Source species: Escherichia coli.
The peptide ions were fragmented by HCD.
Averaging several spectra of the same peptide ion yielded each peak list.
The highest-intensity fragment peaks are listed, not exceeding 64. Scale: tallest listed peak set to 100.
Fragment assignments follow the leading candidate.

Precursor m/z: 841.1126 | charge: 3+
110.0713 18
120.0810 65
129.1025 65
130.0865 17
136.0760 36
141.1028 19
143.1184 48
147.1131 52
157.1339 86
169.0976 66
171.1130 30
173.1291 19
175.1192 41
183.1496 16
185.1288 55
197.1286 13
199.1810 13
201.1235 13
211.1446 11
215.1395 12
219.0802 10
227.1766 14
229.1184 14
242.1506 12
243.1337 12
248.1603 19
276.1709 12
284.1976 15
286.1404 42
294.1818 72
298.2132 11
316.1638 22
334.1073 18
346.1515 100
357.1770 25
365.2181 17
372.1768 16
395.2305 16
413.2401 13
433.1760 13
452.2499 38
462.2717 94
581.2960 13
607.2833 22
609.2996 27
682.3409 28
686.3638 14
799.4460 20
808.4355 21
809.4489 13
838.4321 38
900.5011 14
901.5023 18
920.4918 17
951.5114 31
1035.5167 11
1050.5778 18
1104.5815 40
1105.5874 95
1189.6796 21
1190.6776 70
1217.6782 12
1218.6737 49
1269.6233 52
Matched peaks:
ion	m/z
y1	147.1131
y2	248.1603
y3	395.2305
y4	452.2499
y5	581.2960
y6	682.3409
y8	838.4321
y9	951.5114
y10	1050.5778
b18(2+)	920.4918
y1-H2O	129.1025
y1-NH3	130.0865
imm(F)	120.0810
Best candidate: WAQAGTARALLNSMVIGVTEGFTK, probable
Monoisotopic mass: 2520.3159 Da
Matched intensity: 22%
Cleavages seen: 9 of 23
Organism: Escherichia coli
Stretches of unproven order: W1-M14, G17-V18